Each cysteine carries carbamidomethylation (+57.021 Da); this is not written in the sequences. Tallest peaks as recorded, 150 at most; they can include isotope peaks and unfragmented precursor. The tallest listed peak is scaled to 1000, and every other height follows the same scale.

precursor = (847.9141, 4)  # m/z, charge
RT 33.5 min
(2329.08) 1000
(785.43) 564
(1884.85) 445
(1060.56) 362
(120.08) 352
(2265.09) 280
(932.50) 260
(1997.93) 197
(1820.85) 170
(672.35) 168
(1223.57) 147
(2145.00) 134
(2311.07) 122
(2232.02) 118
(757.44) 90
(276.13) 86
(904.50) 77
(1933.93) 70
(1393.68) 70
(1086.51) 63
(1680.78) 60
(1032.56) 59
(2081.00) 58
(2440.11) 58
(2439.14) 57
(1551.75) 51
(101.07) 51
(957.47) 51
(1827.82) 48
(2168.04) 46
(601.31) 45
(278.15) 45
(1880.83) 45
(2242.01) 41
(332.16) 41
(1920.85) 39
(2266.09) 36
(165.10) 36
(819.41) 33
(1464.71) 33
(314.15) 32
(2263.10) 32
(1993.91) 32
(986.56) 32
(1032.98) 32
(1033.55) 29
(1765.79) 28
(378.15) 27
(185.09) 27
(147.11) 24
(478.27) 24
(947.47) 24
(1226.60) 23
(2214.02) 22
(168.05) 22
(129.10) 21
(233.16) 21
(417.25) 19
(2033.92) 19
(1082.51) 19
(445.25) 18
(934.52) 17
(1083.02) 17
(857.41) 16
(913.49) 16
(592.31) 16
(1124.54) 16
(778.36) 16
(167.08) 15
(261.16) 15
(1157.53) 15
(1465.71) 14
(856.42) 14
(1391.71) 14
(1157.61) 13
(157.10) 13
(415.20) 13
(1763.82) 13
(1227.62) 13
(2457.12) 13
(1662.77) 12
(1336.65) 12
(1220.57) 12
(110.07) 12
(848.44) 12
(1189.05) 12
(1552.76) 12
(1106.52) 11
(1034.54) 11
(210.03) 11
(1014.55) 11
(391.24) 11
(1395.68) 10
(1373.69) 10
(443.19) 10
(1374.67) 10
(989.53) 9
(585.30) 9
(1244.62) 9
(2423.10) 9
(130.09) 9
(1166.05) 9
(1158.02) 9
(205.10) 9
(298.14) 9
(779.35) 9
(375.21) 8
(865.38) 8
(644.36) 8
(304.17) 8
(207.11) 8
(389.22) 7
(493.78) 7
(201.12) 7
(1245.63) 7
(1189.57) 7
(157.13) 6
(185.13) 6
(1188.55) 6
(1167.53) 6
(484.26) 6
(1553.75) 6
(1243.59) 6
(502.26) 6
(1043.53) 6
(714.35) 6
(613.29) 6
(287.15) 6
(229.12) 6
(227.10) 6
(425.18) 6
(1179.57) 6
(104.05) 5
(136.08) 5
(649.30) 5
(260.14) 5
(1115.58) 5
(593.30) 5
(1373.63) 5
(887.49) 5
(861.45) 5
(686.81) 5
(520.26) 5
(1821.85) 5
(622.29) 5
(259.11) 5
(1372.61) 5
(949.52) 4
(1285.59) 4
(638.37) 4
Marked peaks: Imm-Q = 101.07 | Imm-M = 104.05 | Imm-H = 110.07 | Imm-F = 120.08 | y1-H2O = 129.10 | y1-NH3 = 130.09 | Imm-Y = 136.08 | y1 = 147.11 | internal PS-CO = 157.10 | internal AL-CO = 157.13 | internal PS-H2O = 167.08 | internal PS = 185.09 | internal AL = 185.13 | internal SI = 201.12 | internal PE = 227.10 | internal LF-CO = 233.16 | y2-H2O = 260.14 | internal LF = 261.16 | internal FQ = 276.13 | y2 = 278.15 | b2-NH3 = 287.15 | internal APE = 298.14 | b2 = 304.17 | internal PSF-H2O = 314.15 | internal PSF = 332.16 | b3 = 375.21 | internal LFQ = 389.22 | y3 = 391.24 | internal PSFL = 445.25 | y4 = 478.27 | internal PSFLG = 502.26 | y5 = 592.31 | b5 = 601.31 | internal PSFLGM[Oxidation] = 649.30 | b6 = 672.35 | a7 = 757.44 | b7 = 785.43 | y7 = 856.42 | a8 = 904.50 | b8 = 932.50 | y8 = 957.47 | a9 = 1032.56 | b9-NH3 = 1043.53 | b9 = 1060.56 | y9 = 1086.51 | b10 = 1157.61 | y22-NH3²⁺ = 1220.57 | y10 = 1223.57 | y11 = 1336.65 | b12-H2O = 1373.69 | b12 = 1391.71 | y12 = 1393.68 | y13 = 1464.71 | y13 13C = 1465.71 | y14 = 1551.75 | y14 13C = 1552.76 | y15-H2O = 1662.77 | y15 = 1680.78 | y16-CH4SO = 1763.82 | y17-CH4SO = 1820.85 | y17-CH4SO 13C = 1821.85 | y16 = 1827.82 | y17 = 1884.85 | y18-CH4SO = 1933.93 | y18 = 1997.93 | y19-CH4SO = 2081.00 | y19 = 2145.00 | y20-CH4SO = 2168.04 | y20-H2O = 2214.02 | y20 = 2232.02 | y21-CH4SO = 2265.09 | y21-CH4SO 13C = 2266.09 | y21-H2O = 2311.07 | y21 = 2329.08 | y22-H2O = 2439.14 | y22 = 2457.12
Best hit: FRAPEALFQPSFLGM[Oxidation]ESAGIHETTYNSIMK (prob. 99%)
Mass error: +0.2 ppm | Intensity explained: 85% | Bond coverage: 26 of 29 | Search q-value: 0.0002 | Neutral mass: 3387.627 Da | Stretches of unproven order: F1-R2, P4-E5, T24-Y25

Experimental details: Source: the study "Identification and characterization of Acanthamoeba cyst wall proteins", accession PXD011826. The biological source of the sample is Acanthamoeba castellanii str. Neff. Experimental condition: strain: Neff; material: purified mature cyst walls. The proteins underwent trypsin digestion.